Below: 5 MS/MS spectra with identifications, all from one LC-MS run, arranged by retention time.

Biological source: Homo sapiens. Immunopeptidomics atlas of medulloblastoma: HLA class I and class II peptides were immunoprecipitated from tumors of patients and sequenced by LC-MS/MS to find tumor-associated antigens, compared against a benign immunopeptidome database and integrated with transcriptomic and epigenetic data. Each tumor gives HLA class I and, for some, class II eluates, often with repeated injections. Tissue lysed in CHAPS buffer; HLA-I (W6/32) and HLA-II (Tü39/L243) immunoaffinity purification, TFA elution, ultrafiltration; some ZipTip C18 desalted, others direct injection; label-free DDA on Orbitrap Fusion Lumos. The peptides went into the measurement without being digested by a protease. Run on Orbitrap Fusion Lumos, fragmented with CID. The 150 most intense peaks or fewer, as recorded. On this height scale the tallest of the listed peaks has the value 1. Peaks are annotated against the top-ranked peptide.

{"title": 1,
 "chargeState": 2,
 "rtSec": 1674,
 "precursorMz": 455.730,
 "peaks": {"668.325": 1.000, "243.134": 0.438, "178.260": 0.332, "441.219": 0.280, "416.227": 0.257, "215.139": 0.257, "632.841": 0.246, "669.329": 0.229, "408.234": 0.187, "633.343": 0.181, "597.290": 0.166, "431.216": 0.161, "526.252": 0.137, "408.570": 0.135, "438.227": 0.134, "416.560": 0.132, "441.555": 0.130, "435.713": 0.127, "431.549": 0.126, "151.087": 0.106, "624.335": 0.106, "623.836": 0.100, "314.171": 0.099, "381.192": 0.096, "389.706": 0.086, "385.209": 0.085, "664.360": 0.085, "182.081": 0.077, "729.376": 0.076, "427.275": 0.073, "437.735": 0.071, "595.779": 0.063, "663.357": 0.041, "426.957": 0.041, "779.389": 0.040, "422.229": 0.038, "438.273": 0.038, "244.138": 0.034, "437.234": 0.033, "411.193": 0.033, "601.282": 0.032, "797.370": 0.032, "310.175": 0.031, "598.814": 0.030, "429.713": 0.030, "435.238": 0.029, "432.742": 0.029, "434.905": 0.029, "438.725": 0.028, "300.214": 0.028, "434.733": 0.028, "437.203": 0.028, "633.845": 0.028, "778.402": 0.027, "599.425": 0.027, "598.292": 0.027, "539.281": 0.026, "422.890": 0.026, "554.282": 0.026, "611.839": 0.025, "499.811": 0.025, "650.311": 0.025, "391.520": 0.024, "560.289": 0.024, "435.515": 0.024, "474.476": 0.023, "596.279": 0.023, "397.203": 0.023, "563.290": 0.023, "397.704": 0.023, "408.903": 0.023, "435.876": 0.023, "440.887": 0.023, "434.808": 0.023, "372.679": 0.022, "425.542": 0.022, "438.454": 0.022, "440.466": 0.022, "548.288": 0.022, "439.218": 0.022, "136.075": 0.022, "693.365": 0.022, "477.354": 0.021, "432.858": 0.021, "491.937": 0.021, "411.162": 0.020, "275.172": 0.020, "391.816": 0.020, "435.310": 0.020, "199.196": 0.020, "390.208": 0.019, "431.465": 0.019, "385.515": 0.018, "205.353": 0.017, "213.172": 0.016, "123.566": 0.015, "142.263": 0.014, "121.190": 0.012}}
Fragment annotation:
  668.325 y6
  243.134 b2
  215.139 a2
  669.329 y6 13C
  597.290 y5
  526.252 y4
  314.171 b3
  385.209 b4
  182.081 y1
  729.376 b7
  244.138 b2 13C
  601.282 b6
  797.370 y7
  310.175 y2
  598.292 y5 13C
  650.311 y6-18
  439.218 y3
  136.075 immonium Y
Leading candidate: LEAASEKY, 99%

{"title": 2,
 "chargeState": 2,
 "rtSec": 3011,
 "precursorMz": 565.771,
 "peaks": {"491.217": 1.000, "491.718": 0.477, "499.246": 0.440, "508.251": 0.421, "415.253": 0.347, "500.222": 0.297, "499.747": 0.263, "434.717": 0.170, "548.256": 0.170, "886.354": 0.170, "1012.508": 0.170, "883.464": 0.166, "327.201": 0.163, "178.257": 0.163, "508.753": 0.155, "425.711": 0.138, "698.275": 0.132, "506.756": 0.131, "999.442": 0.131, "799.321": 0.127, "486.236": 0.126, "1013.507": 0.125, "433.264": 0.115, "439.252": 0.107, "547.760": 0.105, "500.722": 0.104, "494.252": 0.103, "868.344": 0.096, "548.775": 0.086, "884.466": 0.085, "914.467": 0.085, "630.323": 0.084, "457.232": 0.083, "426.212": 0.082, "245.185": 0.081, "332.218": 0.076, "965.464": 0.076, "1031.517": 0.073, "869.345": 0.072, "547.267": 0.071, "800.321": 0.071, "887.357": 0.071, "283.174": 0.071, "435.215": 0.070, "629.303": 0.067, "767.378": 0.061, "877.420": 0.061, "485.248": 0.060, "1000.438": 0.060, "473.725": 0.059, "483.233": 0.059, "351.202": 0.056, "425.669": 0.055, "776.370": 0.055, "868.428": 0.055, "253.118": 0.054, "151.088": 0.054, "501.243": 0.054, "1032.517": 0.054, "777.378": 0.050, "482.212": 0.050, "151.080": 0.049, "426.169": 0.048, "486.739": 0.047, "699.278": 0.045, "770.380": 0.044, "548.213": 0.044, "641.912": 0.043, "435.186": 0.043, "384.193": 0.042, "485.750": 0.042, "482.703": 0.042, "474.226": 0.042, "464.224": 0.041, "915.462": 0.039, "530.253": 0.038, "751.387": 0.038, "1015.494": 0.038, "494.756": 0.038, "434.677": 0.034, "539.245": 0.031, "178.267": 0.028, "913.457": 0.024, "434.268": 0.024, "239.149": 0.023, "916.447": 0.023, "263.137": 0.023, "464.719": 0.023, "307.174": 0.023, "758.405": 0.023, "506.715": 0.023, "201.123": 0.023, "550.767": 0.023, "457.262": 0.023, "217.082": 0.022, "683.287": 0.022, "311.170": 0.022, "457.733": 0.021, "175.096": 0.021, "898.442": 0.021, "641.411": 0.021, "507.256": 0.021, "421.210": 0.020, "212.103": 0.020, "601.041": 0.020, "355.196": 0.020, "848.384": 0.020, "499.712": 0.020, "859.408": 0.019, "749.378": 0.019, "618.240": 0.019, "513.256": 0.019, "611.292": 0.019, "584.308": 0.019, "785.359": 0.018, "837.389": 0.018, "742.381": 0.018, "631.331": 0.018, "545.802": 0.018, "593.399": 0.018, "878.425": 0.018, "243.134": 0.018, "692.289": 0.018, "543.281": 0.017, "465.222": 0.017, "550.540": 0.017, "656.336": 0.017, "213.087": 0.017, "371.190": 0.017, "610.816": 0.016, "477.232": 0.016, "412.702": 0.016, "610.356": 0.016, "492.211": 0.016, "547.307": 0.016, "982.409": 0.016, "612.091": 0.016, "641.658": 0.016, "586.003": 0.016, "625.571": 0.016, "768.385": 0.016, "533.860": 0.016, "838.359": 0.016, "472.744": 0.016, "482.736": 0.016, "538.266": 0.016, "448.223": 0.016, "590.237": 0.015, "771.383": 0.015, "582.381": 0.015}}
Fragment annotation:
  415.253 y4-18
  886.354 b8
  698.275 b6
  999.442 b9
  799.321 b7
  433.264 y4
  868.344 b8-18
  245.185 y2
  332.218 y3
  869.345 b8-18 13C
  800.321 b7 13C
  887.357 b8 13C
  1000.438 b9 13C
  699.278 b6 13C
  434.268 y4 13C
  758.405 y7
  547.307 y5
  982.409 b9-17
Leading candidate: QEDPNNTSLL, 99%
Probable co-eluting peptide: SEKHFFTSF, charge 2, m/z 565.27; its peaks: b2 217.082, y2 253.118, b5 629.303, b6 776.370, y6 785.359, b7 877.420, y7 913.457

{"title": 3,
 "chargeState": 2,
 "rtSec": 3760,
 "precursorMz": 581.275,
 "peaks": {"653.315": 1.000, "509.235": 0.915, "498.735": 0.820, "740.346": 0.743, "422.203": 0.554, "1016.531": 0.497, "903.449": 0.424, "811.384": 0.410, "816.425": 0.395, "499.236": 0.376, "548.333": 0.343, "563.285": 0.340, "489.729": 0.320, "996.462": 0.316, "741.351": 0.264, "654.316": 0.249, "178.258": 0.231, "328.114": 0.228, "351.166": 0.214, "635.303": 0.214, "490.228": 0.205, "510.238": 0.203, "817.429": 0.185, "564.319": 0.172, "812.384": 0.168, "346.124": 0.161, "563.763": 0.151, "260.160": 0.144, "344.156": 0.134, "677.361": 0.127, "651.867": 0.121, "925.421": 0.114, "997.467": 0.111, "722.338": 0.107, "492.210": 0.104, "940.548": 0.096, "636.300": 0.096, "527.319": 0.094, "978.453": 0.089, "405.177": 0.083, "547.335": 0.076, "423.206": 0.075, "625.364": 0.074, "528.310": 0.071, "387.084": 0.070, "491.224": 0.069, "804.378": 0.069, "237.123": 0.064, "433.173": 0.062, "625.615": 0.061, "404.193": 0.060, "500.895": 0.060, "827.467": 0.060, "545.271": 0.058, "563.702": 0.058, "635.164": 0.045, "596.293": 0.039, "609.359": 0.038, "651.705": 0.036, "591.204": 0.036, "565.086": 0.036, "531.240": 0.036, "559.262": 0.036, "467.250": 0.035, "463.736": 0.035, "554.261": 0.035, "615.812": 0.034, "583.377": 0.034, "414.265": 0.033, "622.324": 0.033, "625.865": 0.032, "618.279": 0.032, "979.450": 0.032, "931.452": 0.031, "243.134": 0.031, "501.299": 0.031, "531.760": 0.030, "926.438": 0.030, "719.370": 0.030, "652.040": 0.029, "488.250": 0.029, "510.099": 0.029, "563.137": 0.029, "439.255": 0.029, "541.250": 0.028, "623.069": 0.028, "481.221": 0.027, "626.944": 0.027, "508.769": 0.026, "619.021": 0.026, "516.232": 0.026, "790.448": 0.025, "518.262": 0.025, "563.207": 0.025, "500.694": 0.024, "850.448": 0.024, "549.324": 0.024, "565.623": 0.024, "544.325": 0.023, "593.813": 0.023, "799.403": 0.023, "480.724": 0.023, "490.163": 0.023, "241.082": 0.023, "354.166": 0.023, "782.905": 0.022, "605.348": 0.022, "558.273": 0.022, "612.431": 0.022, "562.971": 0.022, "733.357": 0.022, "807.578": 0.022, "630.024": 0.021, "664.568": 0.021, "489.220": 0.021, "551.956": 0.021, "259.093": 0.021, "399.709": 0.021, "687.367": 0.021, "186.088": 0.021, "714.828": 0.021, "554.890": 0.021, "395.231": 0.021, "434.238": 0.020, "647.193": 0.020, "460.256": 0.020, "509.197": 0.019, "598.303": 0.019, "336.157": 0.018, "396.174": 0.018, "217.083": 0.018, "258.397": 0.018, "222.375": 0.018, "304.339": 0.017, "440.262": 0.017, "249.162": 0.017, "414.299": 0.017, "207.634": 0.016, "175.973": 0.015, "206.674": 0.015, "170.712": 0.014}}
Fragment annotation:
  653.315 b6
  509.235 y5
  740.346 b7
  422.203 y4
  903.449 y9
  811.384 b8
  816.425 y8
  996.462 b10
  741.351 b7 13C
  654.316 b6 13C
  328.114 b3-18
  351.166 y3
  635.303 b6-18
  510.238 y5 13C
  817.429 y8 13C
  812.384 b8 13C
  346.124 b3
  344.156 internal-SANA
  925.421 b9
  997.467 b10 13C
  722.338 b7-18
  492.210 y5-17
  978.453 b10-18
  405.177 y4-17
  423.206 y4 13C
  491.224 y5-18
  237.123 y2
  404.193 y4-18
  622.324 y6
  979.450 b10-18 13C
  719.370 y7
  799.403 y8-17
  241.082 b2-18
  259.093 b2
  186.088 internal-AN
  395.231 internal-SPPL
  217.083 internal-ES
Leading candidate: EESPPLSANAF, 99%

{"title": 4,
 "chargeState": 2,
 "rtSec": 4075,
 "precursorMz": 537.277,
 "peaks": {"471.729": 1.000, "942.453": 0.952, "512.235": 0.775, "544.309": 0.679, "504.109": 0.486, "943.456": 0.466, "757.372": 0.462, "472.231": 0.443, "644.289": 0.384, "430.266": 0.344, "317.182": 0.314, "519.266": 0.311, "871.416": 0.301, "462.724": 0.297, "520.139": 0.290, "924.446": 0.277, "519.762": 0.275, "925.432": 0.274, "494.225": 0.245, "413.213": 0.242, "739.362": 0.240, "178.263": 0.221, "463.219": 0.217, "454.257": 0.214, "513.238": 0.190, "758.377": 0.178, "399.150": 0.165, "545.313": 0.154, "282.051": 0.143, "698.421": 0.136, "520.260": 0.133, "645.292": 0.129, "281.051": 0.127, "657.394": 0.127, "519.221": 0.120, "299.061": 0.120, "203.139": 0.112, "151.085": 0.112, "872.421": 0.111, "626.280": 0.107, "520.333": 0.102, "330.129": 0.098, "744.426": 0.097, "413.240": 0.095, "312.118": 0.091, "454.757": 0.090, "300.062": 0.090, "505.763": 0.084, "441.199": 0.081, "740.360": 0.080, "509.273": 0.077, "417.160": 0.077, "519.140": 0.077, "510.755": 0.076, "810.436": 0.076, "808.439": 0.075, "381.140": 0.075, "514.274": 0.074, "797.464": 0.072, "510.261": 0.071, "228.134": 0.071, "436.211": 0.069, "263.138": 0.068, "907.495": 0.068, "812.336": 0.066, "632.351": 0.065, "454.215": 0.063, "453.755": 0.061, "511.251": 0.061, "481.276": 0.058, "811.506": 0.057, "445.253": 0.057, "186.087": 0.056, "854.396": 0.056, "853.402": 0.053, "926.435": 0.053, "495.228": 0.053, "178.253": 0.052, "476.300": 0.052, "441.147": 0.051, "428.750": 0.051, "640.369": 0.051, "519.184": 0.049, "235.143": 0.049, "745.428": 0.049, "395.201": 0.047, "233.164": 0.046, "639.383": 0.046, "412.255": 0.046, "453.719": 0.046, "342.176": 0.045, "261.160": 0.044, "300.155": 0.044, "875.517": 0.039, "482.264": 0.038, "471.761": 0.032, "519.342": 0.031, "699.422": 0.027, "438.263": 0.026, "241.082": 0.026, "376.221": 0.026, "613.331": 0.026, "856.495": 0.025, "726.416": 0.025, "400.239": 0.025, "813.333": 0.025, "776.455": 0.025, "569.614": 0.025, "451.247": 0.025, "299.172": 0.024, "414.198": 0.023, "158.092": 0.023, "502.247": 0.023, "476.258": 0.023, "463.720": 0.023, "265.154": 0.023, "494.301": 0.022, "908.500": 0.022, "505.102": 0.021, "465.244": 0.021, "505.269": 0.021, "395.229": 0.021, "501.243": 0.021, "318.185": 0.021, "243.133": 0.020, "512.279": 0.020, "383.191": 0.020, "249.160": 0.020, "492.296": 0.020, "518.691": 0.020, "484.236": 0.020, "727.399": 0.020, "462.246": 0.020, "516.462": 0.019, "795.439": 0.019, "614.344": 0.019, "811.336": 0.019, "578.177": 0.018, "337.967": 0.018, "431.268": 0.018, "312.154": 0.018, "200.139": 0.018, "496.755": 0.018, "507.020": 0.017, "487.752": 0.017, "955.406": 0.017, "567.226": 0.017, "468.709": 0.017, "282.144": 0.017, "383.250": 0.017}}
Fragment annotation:
  942.453 b9
  512.235 b5-18
  544.309 y5
  943.456 b9 13C
  757.372 b7
  644.289 b6
  430.266 y4
  317.182 y3
  871.416 b8
  924.446 b9-18
  925.432 b9-17
  413.213 internal-NLNA
  739.362 b7-18
  513.238 b5-18 13C
  758.377 b7 13C
  399.150 b4-18
  545.313 y5 13C
  645.292 b6 13C
  657.394 y6
  203.139 y2
  872.421 b8 13C
  626.280 b6-18
  330.129 b3
  744.426 y7
  413.240 y4-17
  312.118 b3-18
  740.360 b7-18 13C
  417.160 b4
  228.134 internal-IN
  186.087 internal-NA
  854.396 b8-17
  853.402 b8-18
  926.435 b9-17 13C
  640.369 y6-17
  745.428 y7 13C
  412.255 y4-18
  342.176 internal-NLN
  300.155 y3-17
  241.082 b2-18
  726.416 y7-18
  299.172 y3-18
  158.092 internal-NA-28
  318.185 y3 13C
  727.399 y7-17
  431.268 y4 13C
  200.139 internal-IN-28
Leading candidate: EEASINLNAI, 99%

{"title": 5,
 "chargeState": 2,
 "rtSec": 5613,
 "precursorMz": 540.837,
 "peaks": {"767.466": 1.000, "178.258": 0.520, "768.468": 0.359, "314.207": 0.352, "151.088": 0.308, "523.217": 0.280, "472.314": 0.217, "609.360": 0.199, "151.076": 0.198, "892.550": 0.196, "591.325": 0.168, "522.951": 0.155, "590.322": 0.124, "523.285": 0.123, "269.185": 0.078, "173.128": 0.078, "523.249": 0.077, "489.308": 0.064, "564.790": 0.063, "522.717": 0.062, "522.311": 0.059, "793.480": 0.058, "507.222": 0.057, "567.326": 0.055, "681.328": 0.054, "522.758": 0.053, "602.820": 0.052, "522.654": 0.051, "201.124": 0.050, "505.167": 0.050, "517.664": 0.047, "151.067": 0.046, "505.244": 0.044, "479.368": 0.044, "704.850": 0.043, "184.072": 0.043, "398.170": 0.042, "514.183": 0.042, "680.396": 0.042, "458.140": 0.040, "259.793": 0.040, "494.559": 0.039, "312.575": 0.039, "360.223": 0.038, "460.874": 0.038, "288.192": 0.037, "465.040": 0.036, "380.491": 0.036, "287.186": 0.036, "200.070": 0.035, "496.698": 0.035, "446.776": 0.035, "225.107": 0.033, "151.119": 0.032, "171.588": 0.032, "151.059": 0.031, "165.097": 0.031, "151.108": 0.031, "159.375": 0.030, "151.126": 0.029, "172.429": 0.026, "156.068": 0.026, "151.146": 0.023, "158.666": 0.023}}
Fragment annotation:
  767.466 y8
  768.468 y8 13C
  314.207 b3
  472.314 y5
  609.360 b6
  892.550 b9
  173.128 a2
  793.480 b8
  201.124 b2
  680.396 b7
  288.192 y3
Leading candidate: SLLPPTALVGL, 99%